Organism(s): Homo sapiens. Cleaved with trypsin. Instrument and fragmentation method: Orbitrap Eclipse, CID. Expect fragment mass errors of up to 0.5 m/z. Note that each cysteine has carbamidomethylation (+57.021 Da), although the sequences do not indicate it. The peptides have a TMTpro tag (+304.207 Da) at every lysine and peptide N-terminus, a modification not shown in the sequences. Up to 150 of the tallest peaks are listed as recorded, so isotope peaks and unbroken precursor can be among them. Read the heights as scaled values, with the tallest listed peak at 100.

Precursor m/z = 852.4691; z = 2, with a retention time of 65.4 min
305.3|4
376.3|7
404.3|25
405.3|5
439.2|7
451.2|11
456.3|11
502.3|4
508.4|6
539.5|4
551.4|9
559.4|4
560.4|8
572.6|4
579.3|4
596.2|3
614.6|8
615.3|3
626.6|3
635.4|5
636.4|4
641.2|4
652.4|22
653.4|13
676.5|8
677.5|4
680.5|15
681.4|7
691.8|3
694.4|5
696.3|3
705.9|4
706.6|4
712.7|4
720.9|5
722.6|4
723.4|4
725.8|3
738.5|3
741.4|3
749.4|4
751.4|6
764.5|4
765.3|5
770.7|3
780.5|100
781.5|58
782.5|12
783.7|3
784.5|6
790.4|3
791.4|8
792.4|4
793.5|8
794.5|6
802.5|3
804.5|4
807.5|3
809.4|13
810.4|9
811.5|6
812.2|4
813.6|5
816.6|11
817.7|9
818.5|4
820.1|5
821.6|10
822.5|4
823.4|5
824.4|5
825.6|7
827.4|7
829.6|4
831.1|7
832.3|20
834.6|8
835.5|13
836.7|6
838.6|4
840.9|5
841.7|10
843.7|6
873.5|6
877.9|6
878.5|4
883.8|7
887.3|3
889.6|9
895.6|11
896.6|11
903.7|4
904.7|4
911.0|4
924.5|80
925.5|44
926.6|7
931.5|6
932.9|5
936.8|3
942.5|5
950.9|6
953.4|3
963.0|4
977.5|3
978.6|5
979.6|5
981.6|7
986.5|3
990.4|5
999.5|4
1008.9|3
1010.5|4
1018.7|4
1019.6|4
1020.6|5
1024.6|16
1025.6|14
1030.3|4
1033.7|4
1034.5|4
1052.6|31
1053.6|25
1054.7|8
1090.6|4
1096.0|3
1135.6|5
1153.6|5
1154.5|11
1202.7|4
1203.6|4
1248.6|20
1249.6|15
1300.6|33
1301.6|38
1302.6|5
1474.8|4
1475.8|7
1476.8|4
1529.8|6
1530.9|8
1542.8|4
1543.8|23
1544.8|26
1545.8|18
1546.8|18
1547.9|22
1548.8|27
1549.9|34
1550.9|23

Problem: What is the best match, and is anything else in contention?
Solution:
- VFEEDGAPVPALR (confidence 0.99)

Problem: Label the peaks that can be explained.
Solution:
  376.3 a1+
  404.3 b1+
  405.3 b1+ isotope
  456.3 y4+
  551.4 b2+
  635.4 y6-NH3+
  652.4 y6+ or a3+
  680.5 b3+
  681.4 b3+ isotope
  723.4 y7+
  780.5 y8+
  781.5 y8+ isotope
  791.4 b4-H2O+
  792.4 b4-H2O+ isotope
  809.4 b4+
  810.4 b4+ isotope
  895.6 y9+
  924.5 b5+
  925.5 b5+ isotope
  981.6 b6+
  1024.6 y10+
  1052.6 b7+
  1053.6 b7+ isotope
  1135.6 y11-H2O+
  1153.6 y11+
  1248.6 b9+
  1249.6 b9+ isotope
  1300.6 y12+
  1529.8 b12+

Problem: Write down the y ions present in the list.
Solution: y4, y7, y8, y9, y10, y11 and y12.

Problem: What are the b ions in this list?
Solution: b1, b2, b3, b4, b5, b6, b7, b9 and b12.

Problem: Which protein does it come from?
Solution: Beta-adducin (ADD2, P35612), residues 408 to 420.

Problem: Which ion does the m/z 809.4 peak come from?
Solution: The peak at m/z 809.4 is the ion b4+, which here means the first 4 residues (VFEE), charge 1+.